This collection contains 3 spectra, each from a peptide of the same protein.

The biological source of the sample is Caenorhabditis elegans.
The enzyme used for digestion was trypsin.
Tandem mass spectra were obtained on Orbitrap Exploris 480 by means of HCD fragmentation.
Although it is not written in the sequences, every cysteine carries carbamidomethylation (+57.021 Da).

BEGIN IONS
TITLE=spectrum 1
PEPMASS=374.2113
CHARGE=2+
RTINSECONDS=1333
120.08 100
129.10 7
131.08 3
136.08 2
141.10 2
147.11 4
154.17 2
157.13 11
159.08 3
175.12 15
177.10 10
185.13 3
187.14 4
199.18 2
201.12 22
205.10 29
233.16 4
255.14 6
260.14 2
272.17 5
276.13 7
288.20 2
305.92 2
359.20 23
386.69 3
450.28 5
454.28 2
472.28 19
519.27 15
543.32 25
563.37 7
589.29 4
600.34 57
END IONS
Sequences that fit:
* FGAISPR (confident, 99%)
Assignments: 120.08: imm(F), 157.13: internal AI-CO, 175.12: y1, 177.10: a2, 185.13: internal AI, 201.12: internal IS, 205.10: b2, 255.14: y2-NH3, 272.17: y2, 276.13: b3, 359.20: y3, 454.28: y4-H2O, 472.28: y4, 543.32: y5, 600.34: y6

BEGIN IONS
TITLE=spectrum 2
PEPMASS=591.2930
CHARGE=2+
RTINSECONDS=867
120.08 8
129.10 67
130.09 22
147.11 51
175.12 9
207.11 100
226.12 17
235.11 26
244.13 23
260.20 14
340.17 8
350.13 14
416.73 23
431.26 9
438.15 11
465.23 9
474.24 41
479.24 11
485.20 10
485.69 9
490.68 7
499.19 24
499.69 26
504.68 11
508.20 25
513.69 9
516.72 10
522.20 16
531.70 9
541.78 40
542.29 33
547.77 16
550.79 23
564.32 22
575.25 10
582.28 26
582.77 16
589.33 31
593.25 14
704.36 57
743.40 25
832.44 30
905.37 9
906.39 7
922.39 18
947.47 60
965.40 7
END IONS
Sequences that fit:
* SFDKDSAGNLK (confident, 99%)
Assignments: 120.08: imm(F), 129.10: y1-H2O, 130.09: y1-NH3, 147.11: y1, 207.11: a2, 235.11: b2, 244.13: internal DK, 260.20: y2, 350.13: b3, 416.73: y8++, 431.26: y4, 465.23: y9-H2O++, 474.24: y9++, 547.77: y10++, 575.25: b5-H2O, 582.28: precursor-H2O++, 582.77: precursor-NH3++, 589.33: y6, 593.25: b5, 704.36: y7, 832.44: y8, 922.39: b9, 947.47: y9

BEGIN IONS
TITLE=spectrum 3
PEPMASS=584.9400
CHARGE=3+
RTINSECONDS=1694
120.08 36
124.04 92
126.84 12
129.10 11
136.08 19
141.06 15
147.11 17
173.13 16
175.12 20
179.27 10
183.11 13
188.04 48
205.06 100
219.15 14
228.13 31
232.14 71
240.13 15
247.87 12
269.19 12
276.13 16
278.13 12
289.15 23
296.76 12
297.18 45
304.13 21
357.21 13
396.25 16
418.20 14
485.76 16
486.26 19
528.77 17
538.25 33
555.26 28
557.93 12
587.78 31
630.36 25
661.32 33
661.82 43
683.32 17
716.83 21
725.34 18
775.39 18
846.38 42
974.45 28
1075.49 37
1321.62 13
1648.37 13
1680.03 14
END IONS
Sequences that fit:
* GM[+15.9949]VQFVTQYQHADGR (confident, 99%)
Assignments: 120.08: imm(F), 136.08: imm(Y), 141.06: b2-CH4SO, 175.12: y1, 205.06: b2, 228.13: internal VQ, 232.14: y2, 240.13: b3-CH4SO, 276.13: a3, 278.13: y5++, 304.13: b3, 418.20: y4, 538.25: y9++, 555.26: y5, 587.78: y10++, 661.32: y11++, 661.82: y11++ iso1, 683.32: y6, 716.83: y12-NH3++, 725.34: y12++, 846.38: y7, 974.45: y8, 1075.49: y9, 1321.62: y11

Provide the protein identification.
Protein transport protein SEC23 (sec-23, Q9U2Z1).

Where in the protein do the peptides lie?
SFDKDSAGNLK (446-456), FGAISPR (505-511), GMVQFVTQYQHADGR (534-548).

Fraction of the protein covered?
4% (33 of 821 residues).